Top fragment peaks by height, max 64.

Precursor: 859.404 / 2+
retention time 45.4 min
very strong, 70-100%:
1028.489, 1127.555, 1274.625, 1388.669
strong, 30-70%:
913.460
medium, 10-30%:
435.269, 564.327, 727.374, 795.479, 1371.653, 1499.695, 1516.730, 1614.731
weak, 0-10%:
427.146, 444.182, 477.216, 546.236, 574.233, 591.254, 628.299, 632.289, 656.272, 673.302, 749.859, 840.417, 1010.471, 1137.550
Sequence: NSQNFVDWYEFLR
Probability: 0.99
Modifications: none | Organism: Arabidopsis thaliana | Measured neutral mass: 1716.793 Da
Annotated peaks: 435.269: y(3), 727.374: y(5), 913.460: y(6), 1028.489: y(7), 1127.555: y(8), 1274.625: y(9), 1388.669: y(10), 1516.730: y(11), 444.182: b(4), 591.254: b(5), 1010.471: y(7)-H2O, 1371.653: y(10)-NH3, 1499.695: y(11)-NH3, 749.859: y(11)-H2O++, 574.233: b(5)-NH3, 673.302: b(6)-NH3

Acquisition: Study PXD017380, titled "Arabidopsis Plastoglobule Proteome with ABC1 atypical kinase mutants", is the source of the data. This one is from Arabidopsis thaliana. Recorded for this sample: strain: Col-0; time: 2.5 weeks growth; medium: soil, 16 hour photoperiod. Proteolysis: trypsin. The peptides were measured on Q Exactive.